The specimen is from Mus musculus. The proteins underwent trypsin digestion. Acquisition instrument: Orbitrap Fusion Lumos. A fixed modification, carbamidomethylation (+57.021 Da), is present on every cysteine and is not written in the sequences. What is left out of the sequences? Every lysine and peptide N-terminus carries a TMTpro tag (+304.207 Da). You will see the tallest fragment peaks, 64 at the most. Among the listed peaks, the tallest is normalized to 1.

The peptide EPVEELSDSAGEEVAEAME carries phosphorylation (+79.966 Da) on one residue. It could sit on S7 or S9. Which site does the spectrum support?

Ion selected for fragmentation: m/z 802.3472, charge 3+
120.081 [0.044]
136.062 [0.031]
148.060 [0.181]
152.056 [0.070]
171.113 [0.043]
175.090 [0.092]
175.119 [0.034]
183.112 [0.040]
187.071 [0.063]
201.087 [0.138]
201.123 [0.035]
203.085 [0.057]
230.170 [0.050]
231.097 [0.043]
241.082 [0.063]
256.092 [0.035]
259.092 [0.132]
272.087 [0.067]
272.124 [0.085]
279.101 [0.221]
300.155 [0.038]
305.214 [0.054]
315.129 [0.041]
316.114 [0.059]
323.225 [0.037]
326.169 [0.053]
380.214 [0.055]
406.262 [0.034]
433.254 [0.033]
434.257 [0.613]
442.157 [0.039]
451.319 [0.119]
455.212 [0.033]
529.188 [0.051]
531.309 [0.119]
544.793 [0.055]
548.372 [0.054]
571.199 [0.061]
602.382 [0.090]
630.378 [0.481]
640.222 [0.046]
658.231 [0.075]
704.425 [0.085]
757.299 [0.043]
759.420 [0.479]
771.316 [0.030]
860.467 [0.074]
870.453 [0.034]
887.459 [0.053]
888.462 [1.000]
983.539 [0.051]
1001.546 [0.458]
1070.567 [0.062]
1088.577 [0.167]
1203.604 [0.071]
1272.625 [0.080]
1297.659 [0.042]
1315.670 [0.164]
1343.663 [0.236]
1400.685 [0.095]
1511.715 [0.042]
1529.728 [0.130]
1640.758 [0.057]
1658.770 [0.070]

The residue carrying it is S9: EPVEELSDS[Phospho]AGEEVAEAME. The evidence from b7 at 1088.577 and b8 at 1203.604 fits S9 and not S7.

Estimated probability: 0.99
Peak assignments:
  148.060 y1
  171.113 internal VA
  175.090 internal AM-CO
  183.112 internal LS-H2O
  187.071 internal GE
  201.087 internal AE
  201.123 internal LS
  203.085 internal AM
  231.097 internal EE-CO
  241.082 internal EE-H2O
  259.092 internal EE
  272.124 internal AEA
  279.101 y2
  300.155 internal EVA
  305.214 whole tag
  316.114 internal GEE
  326.169 internal PVE
  406.262 a1
  434.257 b1
  455.212 internal PVEE
  531.309 b2
  602.382 a3
  630.378 b3
  759.420 b4
  860.467 a5
  870.453 b5-H2O
  888.462 b5
  983.539 b6-H2O
  1001.546 b6
  1070.567 b7-H2O
  1088.577 b7
  1203.604 b8
  1272.625 b9-H3PO4
  1343.663 b10-H3PO4
  1400.685 b11-H3PO4
  1529.728 b12-H3PO4
  1658.770 b13-H3PO4